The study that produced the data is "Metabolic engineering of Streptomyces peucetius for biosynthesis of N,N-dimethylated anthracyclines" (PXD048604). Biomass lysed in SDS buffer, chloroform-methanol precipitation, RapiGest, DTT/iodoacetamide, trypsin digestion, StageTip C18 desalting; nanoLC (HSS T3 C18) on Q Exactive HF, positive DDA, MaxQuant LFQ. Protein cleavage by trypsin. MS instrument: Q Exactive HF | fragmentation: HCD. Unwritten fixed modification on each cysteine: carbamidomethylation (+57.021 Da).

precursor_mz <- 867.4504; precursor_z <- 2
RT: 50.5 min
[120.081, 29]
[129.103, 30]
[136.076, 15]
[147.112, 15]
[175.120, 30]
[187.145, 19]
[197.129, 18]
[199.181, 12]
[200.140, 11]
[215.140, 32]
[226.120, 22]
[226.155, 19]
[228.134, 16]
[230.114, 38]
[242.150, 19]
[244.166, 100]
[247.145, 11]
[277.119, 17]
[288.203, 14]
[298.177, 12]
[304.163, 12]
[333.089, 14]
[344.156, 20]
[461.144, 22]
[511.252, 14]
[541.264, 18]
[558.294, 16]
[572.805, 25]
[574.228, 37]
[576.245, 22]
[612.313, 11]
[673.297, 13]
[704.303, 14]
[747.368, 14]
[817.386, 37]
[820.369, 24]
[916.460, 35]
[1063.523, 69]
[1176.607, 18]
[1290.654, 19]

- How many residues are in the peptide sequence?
  It has 15 residues.

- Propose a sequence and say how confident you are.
  - LTTQNIFVLQCGDPK 0.99

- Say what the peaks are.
  120.081: imm(F), 129.103: y1-H2O, 147.112: y1, 187.145: a2, 197.129: b2-H2O, 200.140: NI-CO internal, 215.140: b2, 226.155: y2-H2O, 228.134: NI internal, 230.114: TQ internal, 242.150: LQ internal, 244.166: y2, 247.145: FV internal, 298.177: b3-H2O, 333.089: CGD internal, 344.156: TQN internal, 461.144: QCGD internal, 541.264: b5-NH3, 558.294: b5, 576.245: y5, 704.303: y6, 817.386: y7, 916.460: y8, 1063.523: y9, 1176.607: y10, 1290.654: y11

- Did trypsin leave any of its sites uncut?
  The peptide contains none.

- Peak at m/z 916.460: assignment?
  m/z 916.460, ion y8, the last 8 residues (VLQCGDPK), charge 1+.

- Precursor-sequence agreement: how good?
  Calculated m/z 867.4482 implies an error of +2.6 ppm.